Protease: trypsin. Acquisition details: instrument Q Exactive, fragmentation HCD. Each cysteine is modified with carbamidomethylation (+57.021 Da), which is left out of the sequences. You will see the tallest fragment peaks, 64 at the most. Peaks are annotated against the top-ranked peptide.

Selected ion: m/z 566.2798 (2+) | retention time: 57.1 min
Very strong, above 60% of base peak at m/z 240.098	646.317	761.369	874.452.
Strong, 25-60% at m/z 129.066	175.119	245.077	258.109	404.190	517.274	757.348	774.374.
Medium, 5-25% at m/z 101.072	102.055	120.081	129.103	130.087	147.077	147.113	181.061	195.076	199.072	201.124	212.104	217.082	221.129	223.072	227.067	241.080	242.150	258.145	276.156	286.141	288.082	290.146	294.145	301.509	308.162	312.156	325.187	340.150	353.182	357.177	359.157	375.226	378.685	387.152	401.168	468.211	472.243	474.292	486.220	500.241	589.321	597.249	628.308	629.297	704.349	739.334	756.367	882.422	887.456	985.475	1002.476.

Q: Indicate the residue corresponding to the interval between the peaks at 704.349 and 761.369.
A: The difference is 57.020, which corresponds to glycine (G), residue mass 57.021.

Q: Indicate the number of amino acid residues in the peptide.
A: It has 10 residues.

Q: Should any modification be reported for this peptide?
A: No, none.

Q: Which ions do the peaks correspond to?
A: 101.072 = immonium Q, 102.055 = a1, 129.103 = y1-H2O, 130.087 = y1-NH3, 147.113 = y1, 240.098 = b2-H2O, 241.080 = b2-NH3, 242.150 = int(QL), 258.109 = b2, 258.145 = y2-H2O, 276.156 = y2, 286.141 = int(LGD), 288.082 = int(GDD), 353.182 = b3-H2O, 375.226 = y3, 387.152 = int(GDDV), 401.168 = int(LGDD), 474.292 = y4, 589.321 = y5, 704.349 = y6, 739.334 = b7-H2O, 761.369 = y7, 874.452 = y8

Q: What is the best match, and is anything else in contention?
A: EQLGDDVVEK 0.99
Further peaks fit a co-eluting peptide: EDLQELNDR (2+, m/z 566.27): 175.119 = y1, 245.077 = b2, 290.146 = y2, 404.190 = y3, 486.220 = b4, 517.274 = y4, 646.317 = y5, 774.374 = y6, 887.456 = y7